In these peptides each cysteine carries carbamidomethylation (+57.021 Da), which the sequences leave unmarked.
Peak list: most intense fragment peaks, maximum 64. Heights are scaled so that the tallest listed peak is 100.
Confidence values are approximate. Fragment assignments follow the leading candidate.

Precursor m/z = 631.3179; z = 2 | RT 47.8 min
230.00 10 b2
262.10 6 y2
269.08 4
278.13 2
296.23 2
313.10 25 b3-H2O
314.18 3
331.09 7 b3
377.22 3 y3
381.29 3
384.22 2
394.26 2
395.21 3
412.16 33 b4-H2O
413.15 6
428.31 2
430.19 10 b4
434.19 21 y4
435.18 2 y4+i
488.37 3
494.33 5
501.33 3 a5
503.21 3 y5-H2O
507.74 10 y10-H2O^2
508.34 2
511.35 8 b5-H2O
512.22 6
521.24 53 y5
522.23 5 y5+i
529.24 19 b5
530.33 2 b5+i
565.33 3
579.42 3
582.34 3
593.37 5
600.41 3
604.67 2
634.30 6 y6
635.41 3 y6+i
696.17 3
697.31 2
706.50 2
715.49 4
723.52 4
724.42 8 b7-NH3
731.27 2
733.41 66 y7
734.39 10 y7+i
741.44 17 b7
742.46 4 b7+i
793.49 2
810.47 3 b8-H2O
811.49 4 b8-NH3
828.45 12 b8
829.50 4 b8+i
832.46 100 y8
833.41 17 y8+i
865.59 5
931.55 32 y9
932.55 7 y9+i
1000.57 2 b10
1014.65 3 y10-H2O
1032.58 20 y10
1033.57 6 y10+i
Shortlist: {"NDTVVVLSGDDK": "confident"}
Calculated mass: 1260.6198 Da
Precursor error: +1.2 ppm
Matched intensity: 86%
Bond coverage: 9 of 11
Protein: Large ribosomal subunit protein uL24 (rplX, Q601K3)
Residues: 7-18
Protein's organism: Mesomycoplasma hyopneumoniae
Observed mass: 1260.621 Da

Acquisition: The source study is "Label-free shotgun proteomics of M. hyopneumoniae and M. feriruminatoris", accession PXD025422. Organisms in this study: Mesomycoplasma hyopneumoniae 232 and Mycoplasma feriruminatoris. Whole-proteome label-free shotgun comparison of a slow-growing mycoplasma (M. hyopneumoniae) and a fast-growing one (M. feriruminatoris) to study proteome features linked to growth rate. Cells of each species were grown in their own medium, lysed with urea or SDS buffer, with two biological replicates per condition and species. Digested with trypsin. Acquired on LTQ Orbitrap Velos with CID. Fragment m/z values are accurate only to about 0.5.